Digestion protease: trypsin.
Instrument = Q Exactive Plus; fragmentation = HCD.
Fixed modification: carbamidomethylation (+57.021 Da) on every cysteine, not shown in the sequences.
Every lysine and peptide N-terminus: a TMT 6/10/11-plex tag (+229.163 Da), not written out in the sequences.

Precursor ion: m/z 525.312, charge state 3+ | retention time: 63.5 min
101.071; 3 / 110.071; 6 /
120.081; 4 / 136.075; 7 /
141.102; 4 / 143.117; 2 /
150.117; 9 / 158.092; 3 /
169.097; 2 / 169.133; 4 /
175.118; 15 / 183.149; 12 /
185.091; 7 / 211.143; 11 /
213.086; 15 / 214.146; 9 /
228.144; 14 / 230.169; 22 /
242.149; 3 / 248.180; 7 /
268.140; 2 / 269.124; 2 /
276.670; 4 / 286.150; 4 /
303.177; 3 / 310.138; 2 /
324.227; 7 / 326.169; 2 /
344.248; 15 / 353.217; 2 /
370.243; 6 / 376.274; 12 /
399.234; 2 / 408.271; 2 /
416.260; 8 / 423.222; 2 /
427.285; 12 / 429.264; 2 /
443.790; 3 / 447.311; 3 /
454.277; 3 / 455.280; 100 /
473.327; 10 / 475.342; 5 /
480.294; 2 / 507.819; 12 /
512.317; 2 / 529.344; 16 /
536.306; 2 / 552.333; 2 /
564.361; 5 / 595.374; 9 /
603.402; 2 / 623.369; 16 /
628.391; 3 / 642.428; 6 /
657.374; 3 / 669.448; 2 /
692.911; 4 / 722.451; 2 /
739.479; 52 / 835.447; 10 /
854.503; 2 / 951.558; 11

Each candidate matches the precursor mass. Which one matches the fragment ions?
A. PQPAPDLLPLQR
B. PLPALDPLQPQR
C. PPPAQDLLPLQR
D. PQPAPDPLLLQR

D
Matching the b and y ions to the spectrum gives 11 for A, 2 for B, 7 for C and 13 for D.

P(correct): 99%
Ion assignments: 101.071 [Imm-Q] | 141.102 [int PA-CO] | 158.092 [y1-NH3] | 169.097 [int PA] | 175.118 [y1] | 183.149 [int PL-CO] | 185.091 [int PD-CO] | 211.143 [int PL] | 213.086 [int PD] | 230.169 [whole tag] | 242.149 [int LQ] | 286.150 [y2-NH3] | 303.177 [y2] | 310.138 [int PDP] | 324.227 [int PLL] | 326.169 [int DPL] | 370.243 [y6 2+] | 399.234 [y3-NH3] | 416.260 [y3] | 423.222 [int PDPL] | 427.285 [a2] | 455.280 [b2] | 512.317 [y4-NH3] | 529.344 [y4] | 536.306 [int PDPLL] | 552.333 [b3] | 595.374 [a4] | 623.369 [b4] | 642.428 [y5] | 722.451 [y6-NH3] | 739.479 [y6] | 835.447 [b6] | 854.503 [y7] | 951.558 [y8]